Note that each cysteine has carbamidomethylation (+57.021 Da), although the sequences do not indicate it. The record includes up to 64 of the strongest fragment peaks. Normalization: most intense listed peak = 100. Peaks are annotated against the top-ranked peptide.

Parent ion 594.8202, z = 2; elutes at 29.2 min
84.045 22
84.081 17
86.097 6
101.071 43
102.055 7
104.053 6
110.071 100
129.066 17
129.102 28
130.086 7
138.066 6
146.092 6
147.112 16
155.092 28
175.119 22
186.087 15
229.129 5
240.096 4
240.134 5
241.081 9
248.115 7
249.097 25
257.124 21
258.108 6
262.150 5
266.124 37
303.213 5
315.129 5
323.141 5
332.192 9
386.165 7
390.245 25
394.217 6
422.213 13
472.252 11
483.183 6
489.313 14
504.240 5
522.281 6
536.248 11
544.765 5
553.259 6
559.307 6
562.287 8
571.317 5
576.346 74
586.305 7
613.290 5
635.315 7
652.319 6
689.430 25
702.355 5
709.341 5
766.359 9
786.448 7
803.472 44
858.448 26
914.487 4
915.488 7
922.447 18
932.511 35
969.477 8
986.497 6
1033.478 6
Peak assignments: y1 = 175.119, y2 = 303.213, y3 = 390.245, y4 = 489.313, y5 = 576.346, y6 = 689.430, y7 = 803.472, y8 = 932.511, b2 = 129.066, b3 = 257.124, b4 = 386.165, b6 = 613.290, y7-17 = 786.448, y8-17 = 915.488, y9-17^2 = 522.281, b3-17 = 240.096, b5-17 = 483.183, a2 = 101.071, a3 = 229.129, p-17^2 = 586.305, int GQ = 186.087, int QE = 258.108, int GQE = 315.129, immonium E-18 = 84.045, immonium K-17 = 84.081, immonium L/I = 86.097, immonium E = 102.055
Proposed peptides:
  AGQENISVSKR (confident)
Molecular formula: C48H85N17O18
Calculated monoisotopic mass: 1187.6258 Da
Precursor error: -0.0 ppm
Bonds covered: 9 of 10
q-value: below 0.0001
Species: Mus musculus
Order not fixed by the main ion series: A1-G2

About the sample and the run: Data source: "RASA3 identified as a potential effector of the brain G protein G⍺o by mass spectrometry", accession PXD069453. The sample was taken from Mus musculus. Recorded for this sample: material: whole brain lysate immunoprecipitate; treatment: anti-Gαo IP, GTPγS; dose: 100 µM nucleotide; extract: gel plug in-gel tryptic digest. Proteolysis was carried out with trypsin. The mass spectrometer used for acquisition was Q Exactive Plus.